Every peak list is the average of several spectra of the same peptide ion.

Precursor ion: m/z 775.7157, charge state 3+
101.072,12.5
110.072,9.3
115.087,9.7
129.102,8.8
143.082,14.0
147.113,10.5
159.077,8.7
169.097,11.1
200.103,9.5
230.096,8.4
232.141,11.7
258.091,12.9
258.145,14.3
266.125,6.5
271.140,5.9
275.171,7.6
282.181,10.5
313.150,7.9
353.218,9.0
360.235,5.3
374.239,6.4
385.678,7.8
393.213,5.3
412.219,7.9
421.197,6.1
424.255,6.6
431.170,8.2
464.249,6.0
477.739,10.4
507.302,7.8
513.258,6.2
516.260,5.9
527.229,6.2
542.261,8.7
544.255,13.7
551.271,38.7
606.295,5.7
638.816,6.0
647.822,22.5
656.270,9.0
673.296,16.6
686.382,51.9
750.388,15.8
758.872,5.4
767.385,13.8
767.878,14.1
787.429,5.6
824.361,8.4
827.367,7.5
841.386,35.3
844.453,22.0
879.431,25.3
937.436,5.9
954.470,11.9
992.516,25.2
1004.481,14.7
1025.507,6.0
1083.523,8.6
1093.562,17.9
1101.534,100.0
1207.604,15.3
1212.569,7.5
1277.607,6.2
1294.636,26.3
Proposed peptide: MANNIEPAIAAQPC[Carbamidomethyl]GTPSQVQK
Confidence: secure, 99%
Close rivals: -
Modifications: carbamidomethylation on C14
Formula: C97H161N29O33S2
Calculated mass: 2324.1253 Da
Share of listed intensity explained: 67%
Order not shown by the fragments: M1-N4, P7-A8, A11-Q12, P17-Q19
Annotated peaks:
147.113 → y1
275.171 → y2
374.239 → y3
686.382 → y6
787.429 → y7
844.453 → y8
1004.481 → y9
1101.534 → y10
551.271 → y10^2
431.170 → b4
544.255 → b5
673.296 → b6
841.386 → b8
954.470 → b9
1025.507 → b10
129.102 → y1-H2O
258.145 → y2-NH3
1083.523 → y10-H2O
542.261 → y10-H2O^2
1212.569 → y11-NH3
606.295 → y11-H2O^2
527.229 → b5-NH3
656.270 → b6-NH3
824.361 → b8-NH3
937.436 → b9-NH3
516.260 → a5
115.087 → internal AA-CO
143.082 → internal AA
159.077 → internal GT
169.097 → internal PA
200.103 → internal AQ
230.096 → internal PC[Carbamidomethyl]-CO
258.091 → internal PC[Carbamidomethyl]
271.140 → internal AAQ
282.181 → internal PAI
313.150 → internal PSQ
353.218 → internal PAIA
412.219 → internal PSQV
424.255 → internal PAIAA
101.072 → immonium Q

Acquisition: The biological source of the sample is Escherichia coli. How were the ions fragmented? By HCD.